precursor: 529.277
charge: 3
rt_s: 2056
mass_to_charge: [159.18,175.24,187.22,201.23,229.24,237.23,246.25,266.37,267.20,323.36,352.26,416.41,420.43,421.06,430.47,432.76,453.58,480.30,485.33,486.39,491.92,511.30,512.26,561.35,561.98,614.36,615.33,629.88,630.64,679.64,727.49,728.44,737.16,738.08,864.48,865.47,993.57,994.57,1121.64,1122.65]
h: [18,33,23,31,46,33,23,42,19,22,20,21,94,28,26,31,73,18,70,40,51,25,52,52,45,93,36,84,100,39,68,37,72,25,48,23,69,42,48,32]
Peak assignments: 420.43: y9³⁺, 614.36: y4, 629.88: y9²⁺, 453.58: y10³⁺, 737.16: y11²⁺, 485.33: y3, 993.57: y7, 727.49: y5, 561.35: y8²⁺, 491.92: y11³⁺, 864.48: y6, 1121.64: y8, 229.24: b2, 994.57: y7 iso1, 679.64: y10²⁺, 728.44: y5 iso1, 615.33: y4 iso1, 175.24: y1, 1122.65: y8 iso1, 432.76: y6²⁺, 201.23: a2, 430.47: b7²⁺, 865.47: y6 iso1
Peptide call: LDVHKEHLEYFR 99%
Molecular formula: C73H108N20O20; Monoisotopic mass: 1584.8049 Da; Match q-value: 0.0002; Protein match: 73 kDa paraflagellar rod protein (PFRC, Q26789); Organism: Trypanosoma brucei; Order taken from the database: Y10-F11

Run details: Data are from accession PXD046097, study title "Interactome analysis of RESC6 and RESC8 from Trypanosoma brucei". The sample material stems from Trypanosoma brucei. Experimental condition: strain: procyclic form 29-13; material: mitochondrial extract; extract: streptavidin pulldown of biotinylated proteins; genotype: RESC6-TurboID, RESC14 RNAi. Digestion protease: trypsin. Fragment spectra were generated by HCD and measured on Orbitrap Fusion Lumos. Expect fragment mass errors of up to 0.5 m/z.